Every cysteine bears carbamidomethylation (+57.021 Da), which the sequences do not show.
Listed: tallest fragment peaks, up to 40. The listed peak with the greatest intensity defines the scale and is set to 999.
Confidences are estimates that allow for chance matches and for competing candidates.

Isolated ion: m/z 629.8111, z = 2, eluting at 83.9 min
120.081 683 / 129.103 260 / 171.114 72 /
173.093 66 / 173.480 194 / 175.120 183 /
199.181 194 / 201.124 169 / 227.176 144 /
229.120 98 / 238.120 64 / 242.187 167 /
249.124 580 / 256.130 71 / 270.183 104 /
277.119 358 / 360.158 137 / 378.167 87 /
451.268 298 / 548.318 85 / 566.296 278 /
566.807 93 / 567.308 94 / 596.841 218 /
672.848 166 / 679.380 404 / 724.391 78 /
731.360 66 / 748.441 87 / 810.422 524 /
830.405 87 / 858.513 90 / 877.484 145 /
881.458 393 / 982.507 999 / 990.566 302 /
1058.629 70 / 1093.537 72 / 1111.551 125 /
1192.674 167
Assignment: FETAMLDYLR (prob. 99%)
PTMs: none; Elemental formula: C57H87N13O17S; Mass error: +1.0 ppm; Share of listed intensity explained: 64%; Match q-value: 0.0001; Protein: ATP synthase subunit alpha (atpA, Q72E02); Taxon: Nitratidesulfovibrio vulgaris; Order taken from the database: Y8-L9
Fragment assignments:
120.081: imm F
173.093: int TA
175.120: y(1)
201.124: int LD-CO
229.120: int LD
249.124: a(2)
277.119: b(2)
360.158: b(3)-H2O
378.167: b(3)
451.268: y(3)
566.296: y(4)
679.380: y(5)
810.422: y(6)
881.458: y(7)
982.507: y(8)
1093.537: y(9)-H2O
1111.551: y(9)

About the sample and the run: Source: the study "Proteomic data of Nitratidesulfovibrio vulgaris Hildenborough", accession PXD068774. Taxonomy: Nitratidesulfovibrio vulgaris str. Hildenborough. Cell pellets freeze-thaw lysed, deoxycholate, DTT/IAA, in-solution trypsin digestion, BSA spike, C18 ziptip desalting; nanoLC C18 120-min gradient, Orbitrap Fusion positive mode, CID MS2 in ion trap, label-free. Sample details: strain: Hildenborough DSM 644; material: whole cell pellet; treatment: no sulfamethoxazole; dose: 0 µM; medium: hydrogen, acetate, sulfate; time: day 31, late stationary phase; extract: tryptic digest of crude extract. Peptides were generated by digestion with trypsin. Instrument: Orbitrap Fusion; fragmentation: HCD.